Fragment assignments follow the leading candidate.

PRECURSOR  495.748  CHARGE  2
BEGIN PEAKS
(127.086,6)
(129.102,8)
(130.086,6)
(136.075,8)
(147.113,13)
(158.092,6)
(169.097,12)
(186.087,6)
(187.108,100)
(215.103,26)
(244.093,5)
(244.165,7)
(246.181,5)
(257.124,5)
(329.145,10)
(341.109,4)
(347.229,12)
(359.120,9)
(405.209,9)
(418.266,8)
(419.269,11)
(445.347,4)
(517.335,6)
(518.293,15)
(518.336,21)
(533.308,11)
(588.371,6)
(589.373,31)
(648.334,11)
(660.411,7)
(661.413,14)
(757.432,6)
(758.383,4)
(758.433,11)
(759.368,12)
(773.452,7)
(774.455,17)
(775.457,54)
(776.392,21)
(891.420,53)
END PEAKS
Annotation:
147.113 → y1
246.181 → y2
347.229 → y3
533.308 → y4
648.334 → y5
776.392 → y6
891.420 → y7
215.103 → b2
129.102 → y1-H2O
130.086 → y1-NH3
758.383 → y6-H2O
759.368 → y6-NH3
187.108 → a2
244.093 → int(DQ)
359.120 → int(DQD)
Candidate peptides:
1. VDQDWTVK [0.99]
Modifications: none | Elemental formula: C44H67N11O15 | Theoretical neutral mass: 989.4818 Da | Share of listed intensity explained: 50% | Cleavages seen: 7 of 7 | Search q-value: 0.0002 | Observed mass: 989.481 Da | Residues whose order the peaks leave open: none

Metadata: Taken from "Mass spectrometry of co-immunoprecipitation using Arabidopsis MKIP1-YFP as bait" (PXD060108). The biological material was derived from Arabidopsis thaliana. Enzyme used for proteolysis: trypsin. Note that the instrument was Q Exactive. Where isotope peaks gave a fragment's charge, it was converted to its singly charged m/z.